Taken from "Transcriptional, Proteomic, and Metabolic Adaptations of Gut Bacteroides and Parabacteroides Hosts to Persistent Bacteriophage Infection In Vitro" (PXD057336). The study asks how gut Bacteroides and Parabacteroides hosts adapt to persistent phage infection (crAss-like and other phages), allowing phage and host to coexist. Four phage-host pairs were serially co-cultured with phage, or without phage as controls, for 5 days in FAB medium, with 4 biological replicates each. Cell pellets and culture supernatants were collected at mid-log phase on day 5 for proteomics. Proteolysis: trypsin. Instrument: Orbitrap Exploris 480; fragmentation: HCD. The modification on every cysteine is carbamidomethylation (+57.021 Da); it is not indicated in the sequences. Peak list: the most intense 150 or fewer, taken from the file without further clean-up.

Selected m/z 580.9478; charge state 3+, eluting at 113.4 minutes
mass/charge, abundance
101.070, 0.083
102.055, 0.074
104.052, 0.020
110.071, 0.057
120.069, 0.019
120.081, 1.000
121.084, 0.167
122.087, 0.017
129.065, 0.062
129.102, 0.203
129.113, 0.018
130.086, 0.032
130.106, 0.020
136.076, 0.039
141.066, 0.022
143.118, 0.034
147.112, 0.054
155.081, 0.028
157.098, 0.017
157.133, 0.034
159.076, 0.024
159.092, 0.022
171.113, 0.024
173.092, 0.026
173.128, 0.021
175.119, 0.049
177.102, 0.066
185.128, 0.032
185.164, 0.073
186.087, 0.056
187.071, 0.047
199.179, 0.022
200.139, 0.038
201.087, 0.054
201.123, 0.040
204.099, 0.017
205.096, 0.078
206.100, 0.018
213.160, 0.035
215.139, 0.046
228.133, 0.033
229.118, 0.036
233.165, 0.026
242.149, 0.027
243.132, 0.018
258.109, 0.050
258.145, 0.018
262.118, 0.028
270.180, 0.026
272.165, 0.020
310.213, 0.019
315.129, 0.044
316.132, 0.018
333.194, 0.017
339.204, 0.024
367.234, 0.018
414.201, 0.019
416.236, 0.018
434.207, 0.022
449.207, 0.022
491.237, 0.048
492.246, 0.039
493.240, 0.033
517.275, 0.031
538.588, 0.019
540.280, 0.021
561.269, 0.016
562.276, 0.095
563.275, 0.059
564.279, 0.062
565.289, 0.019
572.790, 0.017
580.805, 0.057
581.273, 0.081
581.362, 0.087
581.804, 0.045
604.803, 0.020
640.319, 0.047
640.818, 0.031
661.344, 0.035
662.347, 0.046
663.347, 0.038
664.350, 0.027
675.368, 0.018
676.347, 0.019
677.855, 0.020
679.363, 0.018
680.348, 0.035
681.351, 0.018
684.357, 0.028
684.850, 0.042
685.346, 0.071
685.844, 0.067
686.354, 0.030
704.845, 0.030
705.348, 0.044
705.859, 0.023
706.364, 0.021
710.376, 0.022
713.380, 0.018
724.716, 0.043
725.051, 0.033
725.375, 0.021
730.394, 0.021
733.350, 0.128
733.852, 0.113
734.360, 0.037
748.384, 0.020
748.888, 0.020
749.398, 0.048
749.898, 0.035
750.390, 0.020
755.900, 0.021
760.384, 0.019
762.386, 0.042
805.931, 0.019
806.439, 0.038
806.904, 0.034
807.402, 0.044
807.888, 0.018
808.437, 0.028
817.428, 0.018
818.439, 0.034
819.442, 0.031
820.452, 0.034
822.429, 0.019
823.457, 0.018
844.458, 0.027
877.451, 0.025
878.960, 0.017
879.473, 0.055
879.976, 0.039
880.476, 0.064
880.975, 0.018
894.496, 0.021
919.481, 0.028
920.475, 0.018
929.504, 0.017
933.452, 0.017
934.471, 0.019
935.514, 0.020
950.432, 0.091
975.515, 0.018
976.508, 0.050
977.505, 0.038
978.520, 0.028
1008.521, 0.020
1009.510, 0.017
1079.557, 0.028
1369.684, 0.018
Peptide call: GAFGEAEAEAKFEAWK (near certain)
Modified residues: none
Theoretical neutral mass: 1739.8155 Da
Precursor mass error: +3.5 ppm
Intensity explained: 38%
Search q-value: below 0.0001
Precursor neutral mass: 1739.822 Da
Order not fixed by the main ion series: G1-A2, F12-A14
Fragment assignments: {"120.081": "immonium F", "129.102": "y1-H2O+", "121.084": "immonium F 13C", "733.350": "y13++", "733.852": "y13++ 13C", "101.070": "a2+", "102.055": "immonium E", "129.065": "b2+", "879.473": "y7+", "147.112": "y1+", "258.109": "internal GEA", "640.319": "y11++", "705.348": "y12++ 13C", "734.360": "y13++ 13C2", "680.348": "y5+", "130.086": "y1-NH3+", "640.818": "y11++ 13C", "704.845": "y12++", "808.437": "y6+", "1079.557": "y9+", "159.092": "immonium W", "540.280": "y9++", "1008.521": "y8+", "130.106": "y1-H2O+ 13C", "604.803": "y10++", "681.351": "y5+ 13C", "333.194": "y2+", "122.087": "immonium F 13C2"}
Probable co-eluting peptide: FGGAEVFIKPASHGTGVVAGGAMR, 4+, precursor 579.80. Ions: y1+ 175.119, b2+ 205.096, b3+ 262.118, y5+ 491.237, b6+ 561.269, y6+ 562.276, y7+ 661.344